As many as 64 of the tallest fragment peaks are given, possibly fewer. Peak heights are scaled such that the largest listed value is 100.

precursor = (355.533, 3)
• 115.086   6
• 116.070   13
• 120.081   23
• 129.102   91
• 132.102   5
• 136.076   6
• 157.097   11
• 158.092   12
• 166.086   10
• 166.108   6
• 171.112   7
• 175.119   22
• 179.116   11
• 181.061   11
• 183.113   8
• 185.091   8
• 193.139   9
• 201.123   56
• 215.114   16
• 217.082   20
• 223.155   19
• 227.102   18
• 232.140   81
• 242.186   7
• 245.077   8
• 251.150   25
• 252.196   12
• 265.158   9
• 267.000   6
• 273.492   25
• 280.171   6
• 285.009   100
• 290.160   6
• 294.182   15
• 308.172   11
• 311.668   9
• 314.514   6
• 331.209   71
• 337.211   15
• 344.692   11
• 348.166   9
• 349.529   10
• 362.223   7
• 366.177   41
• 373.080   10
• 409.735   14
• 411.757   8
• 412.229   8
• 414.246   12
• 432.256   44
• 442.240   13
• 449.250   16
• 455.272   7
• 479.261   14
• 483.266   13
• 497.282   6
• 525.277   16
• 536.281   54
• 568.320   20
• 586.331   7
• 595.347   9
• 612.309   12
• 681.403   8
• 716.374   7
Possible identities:
#1 DIHLGPTVGR (very strong)
Modified residues: none | Formula: C46H77N15O14 | Explained intensity: 58% | Cleavages seen: 7 of 9 | Protein match: Transmembrane protein with metallophosphoesterase domain (TMPPE, Q6ZT21) | Residues: 214-223 | Taxon: Homo sapiens | Neutral mass: 1063.577 Da | Order not shown by the fragments: D1-H3
Peaks accounted for:
129.102 → int VG-CO
157.097 → int VG
158.092 → y1-NH3
166.108 → y3++
171.112 → int LG
175.119 → y1
201.123 → a2
215.114 → y2-NH3
223.155 → int IH-CO
232.140 → y2
251.150 → int IH
265.158 → y5++
308.172 → int HLG
331.209 → y3
348.166 → b3-H2O
349.529 → p-H2O+++
366.177 → b3
409.735 → y8-H2O++
414.246 → y4-H2O
432.256 → y4
479.261 → b4
536.281 → b5
568.320 → y6-H2O
586.331 → y6
681.403 → y7-H2O
716.374 → b7-H2O

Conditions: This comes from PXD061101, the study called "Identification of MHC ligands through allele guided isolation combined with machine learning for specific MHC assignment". Organism: Homo sapiens. Sample conditions: strain: LP-1; material: cell line MHC class I immunopeptides; extract: sequential acetonitrile elution (mix). No protease digestion was performed before the peptides were measured. Fragmentation was carried out by HCD, with Q Exactive as the instrument.